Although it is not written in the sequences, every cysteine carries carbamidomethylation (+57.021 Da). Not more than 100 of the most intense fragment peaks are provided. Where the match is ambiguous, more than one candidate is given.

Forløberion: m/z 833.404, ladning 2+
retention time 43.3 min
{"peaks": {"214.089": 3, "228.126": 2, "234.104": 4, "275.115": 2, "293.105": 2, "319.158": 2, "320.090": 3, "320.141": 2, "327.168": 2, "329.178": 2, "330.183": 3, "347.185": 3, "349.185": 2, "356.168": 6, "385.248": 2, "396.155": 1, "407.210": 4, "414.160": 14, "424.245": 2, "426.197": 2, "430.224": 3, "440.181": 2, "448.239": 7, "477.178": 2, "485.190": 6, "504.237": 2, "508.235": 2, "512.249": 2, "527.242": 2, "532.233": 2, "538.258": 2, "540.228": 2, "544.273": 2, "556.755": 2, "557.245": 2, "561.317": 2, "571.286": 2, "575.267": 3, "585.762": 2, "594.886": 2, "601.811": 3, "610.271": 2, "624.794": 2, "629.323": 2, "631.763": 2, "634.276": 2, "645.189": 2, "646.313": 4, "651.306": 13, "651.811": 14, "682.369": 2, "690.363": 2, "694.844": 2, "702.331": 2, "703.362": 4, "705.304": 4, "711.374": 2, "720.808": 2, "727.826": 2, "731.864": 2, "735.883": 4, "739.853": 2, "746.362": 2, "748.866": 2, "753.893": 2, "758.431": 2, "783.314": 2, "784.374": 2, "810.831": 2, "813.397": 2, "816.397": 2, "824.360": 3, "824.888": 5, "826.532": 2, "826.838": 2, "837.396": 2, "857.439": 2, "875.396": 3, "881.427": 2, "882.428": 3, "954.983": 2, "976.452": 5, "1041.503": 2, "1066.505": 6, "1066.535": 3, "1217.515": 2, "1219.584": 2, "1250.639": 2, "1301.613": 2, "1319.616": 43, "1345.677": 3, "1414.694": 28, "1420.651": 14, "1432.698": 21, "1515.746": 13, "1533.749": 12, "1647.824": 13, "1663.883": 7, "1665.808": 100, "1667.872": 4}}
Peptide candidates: {"AHFFDKETELTITN": 0.99}
Mods: none
Calculated mass: 1664.8046 Da
Observed mass: 1664.793 Da
Order not shown by the fragments: A1-F3, F4-K6
Ion assignments:
| m/z | ion |
|---|---|
| 1665.808 | parent |
| 1319.616 | b11 |
| 1414.694 | b12-H2O |
| 1432.698 | b12 |
| 651.811 | b11-NH3 2+ |
| 1515.746 | b13-H2O |
| 651.306 | b11-H2O 2+ |
| 1533.749 | b13 |
| 448.239 | y4 |
| 356.168 | b3 |
| 976.452 | b8 |
| 824.888 | parent-NH3 2+ |
| 234.104 | y2 |
| 347.185 | y3 |
| 875.396 | b7 |
| 430.224 | y4-H2O |
| 561.317 | y5 |
| 329.178 | y3-H2O |
| 538.258 | int. FFDK |
| 690.363 | y6 |
| 1301.613 | b11-H2O |
| 746.362 | b6 |

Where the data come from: The proteins underwent trypsin digestion.